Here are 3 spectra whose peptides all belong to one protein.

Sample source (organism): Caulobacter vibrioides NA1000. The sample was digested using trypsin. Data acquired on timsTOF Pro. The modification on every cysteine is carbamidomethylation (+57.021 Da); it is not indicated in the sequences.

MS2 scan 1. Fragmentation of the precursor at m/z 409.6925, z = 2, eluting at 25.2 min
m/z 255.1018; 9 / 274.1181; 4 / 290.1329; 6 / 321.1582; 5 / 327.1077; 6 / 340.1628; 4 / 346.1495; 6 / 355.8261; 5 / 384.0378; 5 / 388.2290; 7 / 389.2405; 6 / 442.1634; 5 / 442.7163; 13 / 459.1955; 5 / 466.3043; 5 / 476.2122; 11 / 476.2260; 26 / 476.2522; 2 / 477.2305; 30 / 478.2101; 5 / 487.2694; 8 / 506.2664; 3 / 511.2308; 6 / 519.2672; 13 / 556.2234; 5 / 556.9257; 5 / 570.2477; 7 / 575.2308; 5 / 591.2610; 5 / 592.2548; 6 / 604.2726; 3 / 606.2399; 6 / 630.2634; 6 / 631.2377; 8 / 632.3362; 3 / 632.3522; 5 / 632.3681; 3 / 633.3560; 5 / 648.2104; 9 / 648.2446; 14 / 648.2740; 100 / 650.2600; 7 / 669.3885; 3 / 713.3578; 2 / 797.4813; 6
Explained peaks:
476.2260 y3 +WDR
591.2610 y4 +D
648.2740 y5 +G
459.1955 y3-NH3
630.2634 y5-H2O
631.2377 y5-NH3
511.2308 b5-H2O
Putative IDs:
#1 GLGDWDR - good, 95%

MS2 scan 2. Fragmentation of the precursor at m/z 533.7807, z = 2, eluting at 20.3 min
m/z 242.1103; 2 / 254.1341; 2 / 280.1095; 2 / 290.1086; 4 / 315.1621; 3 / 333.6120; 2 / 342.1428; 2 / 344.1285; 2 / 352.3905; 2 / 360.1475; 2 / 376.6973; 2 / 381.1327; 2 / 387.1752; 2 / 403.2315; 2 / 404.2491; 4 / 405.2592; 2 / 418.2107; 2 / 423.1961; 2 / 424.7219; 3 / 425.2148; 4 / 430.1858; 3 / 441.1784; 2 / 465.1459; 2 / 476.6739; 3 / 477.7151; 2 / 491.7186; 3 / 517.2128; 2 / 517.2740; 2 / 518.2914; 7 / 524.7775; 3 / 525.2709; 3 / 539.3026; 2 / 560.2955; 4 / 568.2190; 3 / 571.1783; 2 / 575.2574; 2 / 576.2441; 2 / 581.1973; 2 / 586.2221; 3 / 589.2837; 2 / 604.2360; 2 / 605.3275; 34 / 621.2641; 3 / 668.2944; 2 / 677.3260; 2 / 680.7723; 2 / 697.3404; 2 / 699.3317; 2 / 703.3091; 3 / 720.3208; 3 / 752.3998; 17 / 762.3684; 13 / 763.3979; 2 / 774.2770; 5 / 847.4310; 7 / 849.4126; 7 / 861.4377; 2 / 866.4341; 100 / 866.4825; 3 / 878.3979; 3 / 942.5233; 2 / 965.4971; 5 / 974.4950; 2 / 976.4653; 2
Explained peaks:
404.2491 y4
518.2914 y5 +N
605.3275 y6 +S
752.3998 y7 +F
376.6973 y7^2+
866.4341 y8 +N
965.4971 y9 +V
315.1621 b3 +TVN
849.4126 y8-NH3
424.7219 y8-H2O^2+
425.2148 y8-NH3^2+
524.7775 p-H2O^2+
525.2709 p-NH3^2+
360.1475 internal SNSA
Putative IDs:
#1 TVNFSNSAVK - firm, 99%

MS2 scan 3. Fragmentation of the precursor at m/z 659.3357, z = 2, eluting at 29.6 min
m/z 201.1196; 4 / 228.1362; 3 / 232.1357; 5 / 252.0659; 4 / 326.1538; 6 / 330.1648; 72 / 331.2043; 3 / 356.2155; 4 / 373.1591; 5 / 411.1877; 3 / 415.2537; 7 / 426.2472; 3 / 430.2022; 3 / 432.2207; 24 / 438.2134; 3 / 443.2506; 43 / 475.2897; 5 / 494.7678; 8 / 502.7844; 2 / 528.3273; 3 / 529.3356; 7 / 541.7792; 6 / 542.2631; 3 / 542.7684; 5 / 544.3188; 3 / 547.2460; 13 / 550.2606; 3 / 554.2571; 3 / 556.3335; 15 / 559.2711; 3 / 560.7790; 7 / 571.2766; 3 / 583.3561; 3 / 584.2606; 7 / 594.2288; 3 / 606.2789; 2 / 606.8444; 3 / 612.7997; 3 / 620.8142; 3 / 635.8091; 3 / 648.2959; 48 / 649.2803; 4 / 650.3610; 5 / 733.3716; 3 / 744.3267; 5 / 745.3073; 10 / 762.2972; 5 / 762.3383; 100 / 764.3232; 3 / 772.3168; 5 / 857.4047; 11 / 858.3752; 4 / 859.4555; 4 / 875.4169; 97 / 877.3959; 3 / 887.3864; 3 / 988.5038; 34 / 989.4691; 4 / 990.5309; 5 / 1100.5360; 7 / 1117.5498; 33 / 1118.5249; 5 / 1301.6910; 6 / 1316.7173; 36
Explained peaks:
432.2207 y4
547.2460 y5 +D
648.2959 y6 +T
762.3383 y7 +N
875.4169 y8 +I
438.2134 y8^2+
988.5038 y9 +I
1117.5498 y10 +E
559.2711 y10^2+
201.1196 b2 +SI
330.1648 b3 +E
443.2506 b4 +I
556.3335 b5 +I
744.3267 y7-H2O
745.3073 y7-NH3
373.1591 y7-NH3^2+
857.4047 y8-H2O
1100.5360 y10-NH3
415.2537 a4
356.2155 internal IEI
Putative IDs:
#1 SIEIINTDAEGR - firm, 99%

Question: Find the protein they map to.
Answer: Probable cytosol aminopeptidase (pepA, A0A0H3C759).

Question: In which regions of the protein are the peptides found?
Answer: TVNFSNSAVK (45-54), GLGDWDR (105-111), SIEIINTDAEGR (369-380).

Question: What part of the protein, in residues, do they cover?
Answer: The sequence coverage is 29 of 537 residues, equal to 5%.